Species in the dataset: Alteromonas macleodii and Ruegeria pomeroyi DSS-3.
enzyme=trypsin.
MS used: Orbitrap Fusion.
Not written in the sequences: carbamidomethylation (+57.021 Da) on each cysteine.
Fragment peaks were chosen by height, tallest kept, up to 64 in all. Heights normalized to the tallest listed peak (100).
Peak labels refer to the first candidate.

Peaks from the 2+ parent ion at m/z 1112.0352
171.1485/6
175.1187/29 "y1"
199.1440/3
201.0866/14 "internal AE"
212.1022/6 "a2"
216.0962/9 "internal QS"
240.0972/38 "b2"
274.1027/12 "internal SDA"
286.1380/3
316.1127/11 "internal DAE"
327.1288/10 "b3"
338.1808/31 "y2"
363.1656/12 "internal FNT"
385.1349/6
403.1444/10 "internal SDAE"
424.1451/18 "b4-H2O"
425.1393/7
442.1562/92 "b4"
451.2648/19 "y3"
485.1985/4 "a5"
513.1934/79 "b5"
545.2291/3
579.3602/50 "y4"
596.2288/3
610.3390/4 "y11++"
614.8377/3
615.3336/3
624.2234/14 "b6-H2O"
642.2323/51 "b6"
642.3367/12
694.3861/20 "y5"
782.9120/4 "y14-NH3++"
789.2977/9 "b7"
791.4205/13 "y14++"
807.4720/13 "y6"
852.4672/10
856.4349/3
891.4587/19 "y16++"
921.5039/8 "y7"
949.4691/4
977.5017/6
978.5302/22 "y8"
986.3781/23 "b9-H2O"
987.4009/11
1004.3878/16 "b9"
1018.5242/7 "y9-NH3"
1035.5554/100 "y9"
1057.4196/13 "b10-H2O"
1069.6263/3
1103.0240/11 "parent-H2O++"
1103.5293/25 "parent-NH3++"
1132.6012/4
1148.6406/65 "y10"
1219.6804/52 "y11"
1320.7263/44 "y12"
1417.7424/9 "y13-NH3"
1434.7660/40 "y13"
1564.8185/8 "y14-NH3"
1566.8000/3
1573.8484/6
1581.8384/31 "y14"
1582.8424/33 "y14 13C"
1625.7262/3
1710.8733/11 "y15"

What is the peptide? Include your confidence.
(pyro)-QQSDAEFNTALGGNIDKIYR, 0.99

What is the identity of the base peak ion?
At m/z 1035.5554 the ion is y9, which denotes the last 9 residues (GGNIDKIYR), charge 1+.

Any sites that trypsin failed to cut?
missed=1; after K17.

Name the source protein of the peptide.
fructose-bisphosphate aldolase (fda, Q5LS70, Ruegeria pomeroyi), residues 271 to 290.